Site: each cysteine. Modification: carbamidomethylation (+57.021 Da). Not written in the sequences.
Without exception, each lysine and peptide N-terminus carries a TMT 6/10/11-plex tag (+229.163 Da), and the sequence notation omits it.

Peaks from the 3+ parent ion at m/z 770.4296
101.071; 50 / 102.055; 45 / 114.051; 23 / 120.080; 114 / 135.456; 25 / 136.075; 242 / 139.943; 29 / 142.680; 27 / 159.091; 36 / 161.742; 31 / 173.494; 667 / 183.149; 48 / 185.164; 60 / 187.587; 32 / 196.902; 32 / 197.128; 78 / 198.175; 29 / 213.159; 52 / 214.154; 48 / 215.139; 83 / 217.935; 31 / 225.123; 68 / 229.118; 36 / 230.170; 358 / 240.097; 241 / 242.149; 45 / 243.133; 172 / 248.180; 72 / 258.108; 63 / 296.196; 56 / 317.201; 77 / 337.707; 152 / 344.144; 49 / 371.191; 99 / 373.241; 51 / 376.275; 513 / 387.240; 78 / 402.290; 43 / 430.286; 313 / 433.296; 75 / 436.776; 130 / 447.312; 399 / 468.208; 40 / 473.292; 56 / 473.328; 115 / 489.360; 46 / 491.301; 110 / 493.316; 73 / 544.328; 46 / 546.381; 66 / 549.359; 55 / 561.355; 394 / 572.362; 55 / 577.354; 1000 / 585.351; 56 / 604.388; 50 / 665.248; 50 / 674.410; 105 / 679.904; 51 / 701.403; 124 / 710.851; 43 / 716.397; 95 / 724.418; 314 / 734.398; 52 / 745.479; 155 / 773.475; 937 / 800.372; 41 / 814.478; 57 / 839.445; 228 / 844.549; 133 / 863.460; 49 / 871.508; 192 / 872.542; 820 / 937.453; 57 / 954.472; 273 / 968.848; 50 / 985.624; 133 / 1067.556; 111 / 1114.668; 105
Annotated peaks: 376.275 = y1; 447.312 = y2; 561.355 = y3; 724.418 = y4; 839.445 = y5; 954.472 = y6; 1067.556 = y7; 317.201 = b1; 430.286 = b2; 577.354 = b3; 674.410 = b4; 773.475 = b5; 872.542 = b6; 985.624 = b7; 1114.668 = b8; 544.328 = y3-NH3; 937.453 = y6-NH3; 402.290 = a2; 549.359 = a3; 745.479 = a5; 844.549 = a6; 185.164 = internal VL-CO; 197.128 = internal PV; 213.159 = internal VL; 214.154 = internal QL-CO; 215.139 = internal LE-CO; 225.123 = internal LE-H2O; 229.118 = internal LD; 240.097 = internal EQ-H2O; 242.149 = internal QL; 243.133 = internal LE; 258.108 = internal EQ; 296.196 = internal PVV; 344.144 = internal LDD; 371.191 = internal LEQ; 101.071 = immonium Q; 102.055 = immonium E; 120.080 = immonium F; 136.075 = immonium Y; 230.170 = cleaved tag
Candidate peptides:
1. SLFPVVLEQLDDYNAK (confident, 99%)
Modifications: only the fixed ones
Chemical formula: C101[13C]8H171N21[15N]2O31
Monoisotopic mass: 2308.2720 Da
Share of listed intensity explained: 73%
Cleavages seen: 15 of 15
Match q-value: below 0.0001
Residues whose order the peaks leave open: none

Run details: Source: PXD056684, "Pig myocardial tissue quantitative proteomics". This one is from Sus scrofa domesticus. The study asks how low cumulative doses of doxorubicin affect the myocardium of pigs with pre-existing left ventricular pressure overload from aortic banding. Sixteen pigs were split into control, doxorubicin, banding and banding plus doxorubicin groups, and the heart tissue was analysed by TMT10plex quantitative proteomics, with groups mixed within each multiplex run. Recorded for this sample: strain: Large White; material: myocardial tissue. The digestion used trypsin. Measured on Orbitrap Fusion (HCD).